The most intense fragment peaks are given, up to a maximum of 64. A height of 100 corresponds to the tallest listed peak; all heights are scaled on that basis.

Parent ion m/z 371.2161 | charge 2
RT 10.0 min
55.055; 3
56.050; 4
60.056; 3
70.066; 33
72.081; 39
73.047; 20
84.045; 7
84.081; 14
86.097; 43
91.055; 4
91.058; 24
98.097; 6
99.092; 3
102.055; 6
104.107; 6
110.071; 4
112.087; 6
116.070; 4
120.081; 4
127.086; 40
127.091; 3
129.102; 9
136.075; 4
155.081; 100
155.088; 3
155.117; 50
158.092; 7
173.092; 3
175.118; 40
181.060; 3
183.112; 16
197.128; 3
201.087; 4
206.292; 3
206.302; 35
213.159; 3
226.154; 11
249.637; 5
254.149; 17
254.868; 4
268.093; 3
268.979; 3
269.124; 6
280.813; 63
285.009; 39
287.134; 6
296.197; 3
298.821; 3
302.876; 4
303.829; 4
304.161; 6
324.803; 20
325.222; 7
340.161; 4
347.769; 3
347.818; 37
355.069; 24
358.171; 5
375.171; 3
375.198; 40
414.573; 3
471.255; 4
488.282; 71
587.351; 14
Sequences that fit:
- [Delta:H(2)C(2)]-AGVLAER (highly likely, 85%)
Precursor error: -0.6 ppm
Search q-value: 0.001
Protein match: Small ribosomal subunit protein mS26 (Mrps26, Q80ZS3)
Observed mass: 740.418 Da
Stretches of unproven order: A1-G2
Interpreted peaks: {"b2": 155.081, "y4": 488.282, "L/I immonium": 86.097, "a2": 127.086, "y1": 175.118, "y3": 375.198, "V immonium": 72.081, "a1": 70.066, "b3": 254.149, "y5": 587.351, "a3": 226.154, "y1-NH3": 158.092, "E-H2O immonium": 84.045, "y2": 304.161, "y2-NH3": 287.134, "R-NH3 immonium": 112.087, "E immonium": 102.055, "y3-NH3": 358.171, "int. AE": 201.087, "y4-NH3": 471.255, "int. VL": 213.159, "int. AE-CO": 173.092}

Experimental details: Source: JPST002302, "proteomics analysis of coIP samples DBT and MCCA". Biological source: Mus musculus. Sample conditions: genotype: wild type; treatment: IgG control pull-down. Protease: trypsin. Instrument: Q Exactive; fragmentation: HCD.